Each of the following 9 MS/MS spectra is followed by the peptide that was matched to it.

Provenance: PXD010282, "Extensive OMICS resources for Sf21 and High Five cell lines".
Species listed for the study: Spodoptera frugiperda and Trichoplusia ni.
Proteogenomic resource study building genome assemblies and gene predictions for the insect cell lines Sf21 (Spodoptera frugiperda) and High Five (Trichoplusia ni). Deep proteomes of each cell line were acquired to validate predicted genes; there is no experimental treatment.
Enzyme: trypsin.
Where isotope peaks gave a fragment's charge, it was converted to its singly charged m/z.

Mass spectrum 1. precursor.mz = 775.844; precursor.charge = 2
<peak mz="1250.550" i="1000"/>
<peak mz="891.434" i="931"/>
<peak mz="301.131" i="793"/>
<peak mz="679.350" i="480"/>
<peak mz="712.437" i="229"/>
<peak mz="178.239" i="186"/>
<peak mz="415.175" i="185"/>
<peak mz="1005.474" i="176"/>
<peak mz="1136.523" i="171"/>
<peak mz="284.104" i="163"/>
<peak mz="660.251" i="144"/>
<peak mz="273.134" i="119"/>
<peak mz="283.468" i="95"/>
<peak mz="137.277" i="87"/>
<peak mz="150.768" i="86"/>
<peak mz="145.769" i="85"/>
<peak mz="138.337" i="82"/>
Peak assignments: {"y10": 1250.550, "y7": 891.434, "b2": 301.131, "y5": 679.350, "b3": 415.175, "y8": 1005.474, "y9": 1136.523, "b5": 660.251, "a2": 273.134}
Proposed sequence: YHNMNPDYINNR, strong
Molecular formula: C66H95N21O21S; Matched intensity: 80%; Cleavages seen: 5 of 11; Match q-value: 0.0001; Protein: DNA excision repair protein ERCC-1 (LOC113500682, A0A7E5W9I8); Protein's organism: Trichoplusia ni

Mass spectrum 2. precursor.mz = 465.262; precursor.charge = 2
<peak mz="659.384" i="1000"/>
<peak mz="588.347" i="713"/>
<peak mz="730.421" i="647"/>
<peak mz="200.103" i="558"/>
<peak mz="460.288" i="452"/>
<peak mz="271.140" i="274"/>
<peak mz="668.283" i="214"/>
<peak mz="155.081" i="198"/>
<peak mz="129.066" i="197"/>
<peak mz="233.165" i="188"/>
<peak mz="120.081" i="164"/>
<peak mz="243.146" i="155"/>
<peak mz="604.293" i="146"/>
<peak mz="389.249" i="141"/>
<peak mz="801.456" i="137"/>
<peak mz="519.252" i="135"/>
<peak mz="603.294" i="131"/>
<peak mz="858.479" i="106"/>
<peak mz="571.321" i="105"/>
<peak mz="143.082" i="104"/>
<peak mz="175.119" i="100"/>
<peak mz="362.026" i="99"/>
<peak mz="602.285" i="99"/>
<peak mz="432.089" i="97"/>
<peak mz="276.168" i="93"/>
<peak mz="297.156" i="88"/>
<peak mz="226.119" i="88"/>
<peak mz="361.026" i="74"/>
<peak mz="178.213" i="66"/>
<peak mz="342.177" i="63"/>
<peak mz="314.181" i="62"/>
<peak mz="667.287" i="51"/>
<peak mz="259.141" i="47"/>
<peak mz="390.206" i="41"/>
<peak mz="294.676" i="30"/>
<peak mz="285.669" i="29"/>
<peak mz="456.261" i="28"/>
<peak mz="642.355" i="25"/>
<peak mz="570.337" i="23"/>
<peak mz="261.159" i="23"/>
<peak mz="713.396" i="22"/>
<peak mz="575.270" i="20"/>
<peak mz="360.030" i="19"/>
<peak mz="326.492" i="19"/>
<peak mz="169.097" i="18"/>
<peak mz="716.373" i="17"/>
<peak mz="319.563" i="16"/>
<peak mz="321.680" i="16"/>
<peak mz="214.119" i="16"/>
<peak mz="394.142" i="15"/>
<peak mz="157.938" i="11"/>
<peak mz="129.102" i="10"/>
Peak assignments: {"y6": 659.384, "y5": 588.347, "y7": 730.421, "b3": 200.103, "y4": 460.288, "b4": 271.140, "b2": 129.066, "a4": 243.146, "y3": 389.249, "y8": 801.456, "y9": 858.479, "y5-NH3": 571.321, "int AA": 143.082, "y1": 175.119, "y2": 276.168, "b5": 342.177, "a5": 314.181, "y2-NH3": 259.141, "y5++": 294.676, "y5-H2O++": 285.669, "parent-H2O++": 456.261, "y6-NH3": 642.355, "y5-H2O": 570.337, "y7-NH3": 713.396, "y6-NH3++": 321.680, "int AAA": 214.119}
Proposed sequence: AGAAAQALTR, very strong
Molecular formula: C38H68N14O13; Matched intensity: 72%; Cleavages seen: 9 of 9; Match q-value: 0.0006; Protein: RNA polymerase II-associated factor 1 homolog (LOC113499830, A0A7E5W6E9); Protein's organism: Trichoplusia ni

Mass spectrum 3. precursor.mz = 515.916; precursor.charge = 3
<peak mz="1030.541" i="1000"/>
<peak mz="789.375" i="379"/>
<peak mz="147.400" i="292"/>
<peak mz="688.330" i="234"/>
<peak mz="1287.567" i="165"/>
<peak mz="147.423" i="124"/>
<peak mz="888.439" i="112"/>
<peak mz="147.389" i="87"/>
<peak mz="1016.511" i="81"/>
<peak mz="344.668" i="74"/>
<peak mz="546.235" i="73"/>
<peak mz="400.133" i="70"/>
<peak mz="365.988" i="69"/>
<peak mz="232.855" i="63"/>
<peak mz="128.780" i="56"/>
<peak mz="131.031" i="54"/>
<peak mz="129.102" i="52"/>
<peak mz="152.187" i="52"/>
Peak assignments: {"y7": 789.375, "y6": 688.330, "y11-NH3": 1287.567, "y8": 888.439, "y9": 1016.511, "y6++": 344.668, "y1-H2O": 129.102}
Proposed sequence: GAIQC(+57.02)QVTSSTHEK, strong
Molecular formula: C62H104N20O24S; Matched intensity: 36%; Cleavages seen: 4 of 13; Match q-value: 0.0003

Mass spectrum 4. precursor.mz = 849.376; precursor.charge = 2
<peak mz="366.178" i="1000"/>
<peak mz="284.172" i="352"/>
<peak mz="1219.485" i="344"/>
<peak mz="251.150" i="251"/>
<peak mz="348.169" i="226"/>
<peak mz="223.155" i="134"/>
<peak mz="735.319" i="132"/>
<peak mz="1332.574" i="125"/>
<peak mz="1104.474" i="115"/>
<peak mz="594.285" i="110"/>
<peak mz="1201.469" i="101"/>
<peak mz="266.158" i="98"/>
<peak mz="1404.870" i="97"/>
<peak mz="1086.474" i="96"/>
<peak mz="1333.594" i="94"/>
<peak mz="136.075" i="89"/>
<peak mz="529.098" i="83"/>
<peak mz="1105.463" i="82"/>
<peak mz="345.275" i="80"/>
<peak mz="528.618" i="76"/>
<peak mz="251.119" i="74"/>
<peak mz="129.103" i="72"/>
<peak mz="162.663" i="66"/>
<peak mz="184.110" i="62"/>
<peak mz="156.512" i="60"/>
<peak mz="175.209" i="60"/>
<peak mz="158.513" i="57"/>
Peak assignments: {"b3": 366.178, "y2": 284.172, "y9": 1219.485, "int LH": 251.150, "b3-H2O": 348.169, "int LH-CO": 223.155, "y11++": 735.319, "y10": 1332.574, "y8": 1104.474, "b5": 594.285, "y9-H2O": 1201.469, "Y immonium": 136.075, "y1-H2O": 129.103}
Proposed sequence: DLHIDYYDYTDHK, strong
Molecular formula: C77H104N18O26; Matched intensity: 74%; Cleavages seen: 5 of 12; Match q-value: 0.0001; Protein: tRNA (Guanine-N(7)-)-methyltransferase non-catalytic subunit wuho (LOC113500666, A0A7E5W9K8); Protein's organism: Trichoplusia ni

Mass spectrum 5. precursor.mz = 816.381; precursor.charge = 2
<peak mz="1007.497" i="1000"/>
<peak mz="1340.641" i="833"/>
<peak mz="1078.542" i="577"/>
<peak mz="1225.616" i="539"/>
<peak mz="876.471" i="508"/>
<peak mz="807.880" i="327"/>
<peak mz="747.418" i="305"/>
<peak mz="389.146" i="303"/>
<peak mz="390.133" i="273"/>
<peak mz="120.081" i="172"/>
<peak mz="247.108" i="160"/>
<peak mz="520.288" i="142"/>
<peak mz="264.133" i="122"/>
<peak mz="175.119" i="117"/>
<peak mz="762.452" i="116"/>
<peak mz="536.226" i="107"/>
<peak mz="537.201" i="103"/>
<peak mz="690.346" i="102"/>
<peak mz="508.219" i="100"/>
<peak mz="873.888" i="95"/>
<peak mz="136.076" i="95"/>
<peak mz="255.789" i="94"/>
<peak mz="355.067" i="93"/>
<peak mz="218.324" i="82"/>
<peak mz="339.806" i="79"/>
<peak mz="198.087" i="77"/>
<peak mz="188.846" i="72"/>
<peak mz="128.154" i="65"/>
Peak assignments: {"y8": 1007.497, "y11": 1340.641, "y9": 1078.542, "y10": 1225.616, "y7": 876.471, "parent-NH3++": 807.880, "y6": 747.418, "b3-H2O": 389.146, "b3-NH3": 390.133, "F immonium": 120.081, "y4": 520.288, "a2": 264.133, "y1": 175.119, "b4-NH3": 537.201, "Y immonium": 136.076}
Proposed sequence: QYDFAMENLTMIR, very strong
Molecular formula: C71H110N18O22S2; Matched intensity: 81%; Cleavages seen: 8 of 12; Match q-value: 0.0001; Protein: Protein bcn92 (LOC113500073, A0A7E5W7E9); Protein's organism: Trichoplusia ni

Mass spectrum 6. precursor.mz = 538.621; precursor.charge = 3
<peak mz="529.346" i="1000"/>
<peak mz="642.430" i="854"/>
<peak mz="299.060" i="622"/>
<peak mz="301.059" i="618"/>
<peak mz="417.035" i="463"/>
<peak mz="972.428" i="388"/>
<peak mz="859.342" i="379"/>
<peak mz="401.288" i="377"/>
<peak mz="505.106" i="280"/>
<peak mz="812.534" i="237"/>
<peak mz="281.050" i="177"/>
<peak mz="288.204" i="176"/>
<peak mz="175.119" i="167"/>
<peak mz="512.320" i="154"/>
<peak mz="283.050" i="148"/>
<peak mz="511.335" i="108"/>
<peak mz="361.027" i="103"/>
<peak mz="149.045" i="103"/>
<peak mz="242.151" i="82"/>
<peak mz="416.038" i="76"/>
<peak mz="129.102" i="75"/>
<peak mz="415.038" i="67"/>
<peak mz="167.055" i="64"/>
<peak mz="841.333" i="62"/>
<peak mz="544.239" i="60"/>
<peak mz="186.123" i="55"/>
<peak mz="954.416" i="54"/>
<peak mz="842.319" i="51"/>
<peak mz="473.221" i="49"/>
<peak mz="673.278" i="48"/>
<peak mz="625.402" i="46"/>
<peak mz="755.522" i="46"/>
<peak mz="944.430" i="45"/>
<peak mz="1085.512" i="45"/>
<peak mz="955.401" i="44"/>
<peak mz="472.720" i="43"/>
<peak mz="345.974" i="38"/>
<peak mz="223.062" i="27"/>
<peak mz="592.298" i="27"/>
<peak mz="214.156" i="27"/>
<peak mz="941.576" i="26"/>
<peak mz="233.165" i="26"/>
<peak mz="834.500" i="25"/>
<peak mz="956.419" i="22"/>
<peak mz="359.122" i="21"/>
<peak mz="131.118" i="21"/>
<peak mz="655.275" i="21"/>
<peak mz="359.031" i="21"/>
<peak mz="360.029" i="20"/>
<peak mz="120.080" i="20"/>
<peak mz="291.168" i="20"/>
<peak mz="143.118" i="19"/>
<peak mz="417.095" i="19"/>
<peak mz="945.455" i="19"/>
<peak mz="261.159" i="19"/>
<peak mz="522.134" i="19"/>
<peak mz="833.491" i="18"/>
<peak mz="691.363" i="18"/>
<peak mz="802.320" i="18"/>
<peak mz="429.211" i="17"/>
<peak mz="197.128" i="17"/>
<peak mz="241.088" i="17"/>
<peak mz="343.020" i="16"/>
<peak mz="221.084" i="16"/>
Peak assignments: {"y4": 529.346, "y5": 642.430, "b9": 972.428, "b8": 859.342, "y3": 401.288, "y7": 812.534, "y2": 288.204, "y1": 175.119, "y4-NH3": 512.320, "y4-H2O": 511.335, "int LQ": 242.151, "b8-H2O": 841.333, "b5": 544.239, "b2": 186.123, "b9-H2O": 954.416, "b8-NH3": 842.319, "b6": 673.278, "y5-NH3": 625.402, "y6": 755.522, "a9": 944.430, "b10": 1085.512, "b9-NH3": 955.401, "int LQ-CO": 214.156, "y8": 941.576, "int END": 359.122, "b6-H2O": 655.275, "b7": 802.320, "b4": 429.211}
Proposed sequence: GKENDEEGLLQILR, very strong
Molecular formula: C68H116N20O25; Matched intensity: 58%; Cleavages seen: 11 of 13; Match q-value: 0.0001; Protein: Leucine-rich PPR motif-containing protein, mitochondrial (LOC113497831, A0A7E5VYJ3); Protein's organism: Trichoplusia ni

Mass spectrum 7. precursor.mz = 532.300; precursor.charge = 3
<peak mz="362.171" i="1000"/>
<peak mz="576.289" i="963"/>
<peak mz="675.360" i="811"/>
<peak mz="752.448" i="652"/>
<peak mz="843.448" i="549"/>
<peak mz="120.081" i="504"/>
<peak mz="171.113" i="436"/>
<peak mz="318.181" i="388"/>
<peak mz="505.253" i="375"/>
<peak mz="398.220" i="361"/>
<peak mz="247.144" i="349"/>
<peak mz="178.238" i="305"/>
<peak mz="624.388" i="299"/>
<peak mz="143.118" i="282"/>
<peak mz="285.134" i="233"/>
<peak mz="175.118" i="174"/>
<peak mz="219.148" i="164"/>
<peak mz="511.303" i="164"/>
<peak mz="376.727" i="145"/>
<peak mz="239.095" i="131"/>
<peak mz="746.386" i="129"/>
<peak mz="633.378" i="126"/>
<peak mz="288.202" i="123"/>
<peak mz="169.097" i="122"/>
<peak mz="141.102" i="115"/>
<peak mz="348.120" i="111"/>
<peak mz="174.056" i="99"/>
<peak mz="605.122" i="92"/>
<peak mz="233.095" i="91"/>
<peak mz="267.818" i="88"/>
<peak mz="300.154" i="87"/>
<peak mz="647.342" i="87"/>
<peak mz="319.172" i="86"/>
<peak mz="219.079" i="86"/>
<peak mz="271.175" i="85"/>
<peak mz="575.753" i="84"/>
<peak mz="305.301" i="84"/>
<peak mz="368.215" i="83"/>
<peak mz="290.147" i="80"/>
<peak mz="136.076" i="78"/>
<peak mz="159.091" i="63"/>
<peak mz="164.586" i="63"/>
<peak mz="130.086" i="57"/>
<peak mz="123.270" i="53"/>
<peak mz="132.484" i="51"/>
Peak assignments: {"y5": 576.289, "y6": 675.360, "b6": 752.448, "y8": 843.448, "F immonium": 120.081, "int AV": 171.113, "y4": 505.253, "b3": 398.220, "b5": 624.388, "int AV-CO": 143.118, "b2": 285.134, "y1": 175.118, "b4": 511.303, "b6++": 376.727, "y7": 746.386, "int PA": 169.097, "int PA-CO": 141.102, "y3": 319.172, "b6-NH3++": 368.215, "W immonium": 159.091}
Proposed sequence: FHLLLQPAVAWGSR, very strong
Molecular formula: C76H115N21O17; Matched intensity: 62%; Cleavages seen: 11 of 13; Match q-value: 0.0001; Protein: peptidylprolyl isomerase (LOC113509019, A0A7E5X637); Protein's organism: Trichoplusia ni

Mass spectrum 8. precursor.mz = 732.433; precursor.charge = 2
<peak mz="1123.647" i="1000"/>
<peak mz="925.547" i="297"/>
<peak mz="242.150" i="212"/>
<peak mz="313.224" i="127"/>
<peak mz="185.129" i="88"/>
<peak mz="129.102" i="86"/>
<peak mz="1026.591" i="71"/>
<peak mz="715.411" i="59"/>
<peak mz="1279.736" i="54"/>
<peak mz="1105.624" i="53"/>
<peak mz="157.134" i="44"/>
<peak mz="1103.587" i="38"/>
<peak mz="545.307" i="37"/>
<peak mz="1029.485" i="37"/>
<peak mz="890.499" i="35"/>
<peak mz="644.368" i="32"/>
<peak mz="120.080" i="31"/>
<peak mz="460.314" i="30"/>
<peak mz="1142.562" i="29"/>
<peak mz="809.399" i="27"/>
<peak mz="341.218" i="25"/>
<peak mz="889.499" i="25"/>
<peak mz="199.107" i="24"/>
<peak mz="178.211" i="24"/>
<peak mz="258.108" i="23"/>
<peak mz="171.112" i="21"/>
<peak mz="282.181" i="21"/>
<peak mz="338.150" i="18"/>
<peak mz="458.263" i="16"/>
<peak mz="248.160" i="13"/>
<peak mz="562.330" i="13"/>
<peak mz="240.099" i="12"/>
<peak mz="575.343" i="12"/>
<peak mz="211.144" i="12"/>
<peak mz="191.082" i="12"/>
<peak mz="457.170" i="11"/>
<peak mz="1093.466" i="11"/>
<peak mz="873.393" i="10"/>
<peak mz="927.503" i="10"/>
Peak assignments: {"y11": 1123.647, "y9": 925.547, "b3": 242.150, "a4": 313.224, "b2": 185.129, "y10": 1026.591, "y7": 715.411, "y13": 1279.736, "a2": 157.134, "y5": 545.307, "y6": 644.368, "b4": 341.218, "int PT": 199.107, "int LG": 171.112, "int PLA": 282.181, "y11++": 562.330, "int PL": 211.144}
Proposed sequence: ALGVPTPLAVSSPVR, very strong
Molecular formula: C66H114N18O19; Matched intensity: 79%; Cleavages seen: 8 of 14; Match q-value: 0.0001

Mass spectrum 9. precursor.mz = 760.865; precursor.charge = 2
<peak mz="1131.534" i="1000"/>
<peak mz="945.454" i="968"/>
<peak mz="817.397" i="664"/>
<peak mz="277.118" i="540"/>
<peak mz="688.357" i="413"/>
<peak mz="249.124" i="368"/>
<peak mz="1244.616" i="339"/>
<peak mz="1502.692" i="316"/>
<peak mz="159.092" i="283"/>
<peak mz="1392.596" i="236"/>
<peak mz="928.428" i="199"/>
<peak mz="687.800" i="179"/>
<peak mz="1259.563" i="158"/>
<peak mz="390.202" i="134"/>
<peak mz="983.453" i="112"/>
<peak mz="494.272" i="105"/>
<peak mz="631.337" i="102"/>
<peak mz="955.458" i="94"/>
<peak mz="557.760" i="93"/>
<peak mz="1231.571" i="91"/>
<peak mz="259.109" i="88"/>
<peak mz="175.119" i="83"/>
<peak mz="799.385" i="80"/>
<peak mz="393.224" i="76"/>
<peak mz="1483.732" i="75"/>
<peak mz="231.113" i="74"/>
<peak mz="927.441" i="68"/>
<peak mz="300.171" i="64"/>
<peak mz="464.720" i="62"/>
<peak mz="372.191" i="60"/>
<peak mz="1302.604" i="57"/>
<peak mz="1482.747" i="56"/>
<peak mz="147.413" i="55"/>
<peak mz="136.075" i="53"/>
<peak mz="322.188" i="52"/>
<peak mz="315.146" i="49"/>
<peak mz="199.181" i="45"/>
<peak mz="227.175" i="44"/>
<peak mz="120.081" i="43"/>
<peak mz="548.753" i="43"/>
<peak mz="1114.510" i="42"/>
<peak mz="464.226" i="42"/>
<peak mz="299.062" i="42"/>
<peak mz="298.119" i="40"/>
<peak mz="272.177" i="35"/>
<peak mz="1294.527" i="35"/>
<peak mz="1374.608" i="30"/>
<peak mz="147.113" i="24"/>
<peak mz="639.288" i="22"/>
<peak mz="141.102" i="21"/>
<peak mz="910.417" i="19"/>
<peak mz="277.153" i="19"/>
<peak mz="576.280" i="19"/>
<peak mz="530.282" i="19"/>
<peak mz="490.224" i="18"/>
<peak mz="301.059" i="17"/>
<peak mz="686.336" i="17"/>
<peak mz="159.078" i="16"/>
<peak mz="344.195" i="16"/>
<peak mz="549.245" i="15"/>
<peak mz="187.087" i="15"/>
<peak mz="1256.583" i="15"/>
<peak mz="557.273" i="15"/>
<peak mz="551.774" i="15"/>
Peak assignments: {"y9": 1131.534, "y8": 945.454, "y7": 817.397, "b2": 277.118, "y6": 688.357, "a2": 249.124, "y10": 1244.616, "W immonium": 159.092, "y8-NH3": 928.428, "b3": 390.202, "y4": 494.272, "y5": 631.337, "y9-NH3++": 557.760, "b2-H2O": 259.109, "y1": 175.119, "y7-H2O": 799.385, "y3": 393.224, "y8-H2O": 927.441, "int LW": 300.171, "y8-NH3++": 464.720, "b3-H2O": 372.191, "y2": 322.188, "int WQ": 315.146, "F immonium": 120.081, "y9-NH3": 1114.510, "y8-H2O++": 464.226, "int LW-CO": 272.177, "b4": 576.280, "b5-H2O": 686.336, "int LWQE": 557.273}
Proposed sequence: EFLWQEGHTAFR, very strong
Molecular formula: C71H97N19O19; Matched intensity: 75%; Cleavages seen: 10 of 11; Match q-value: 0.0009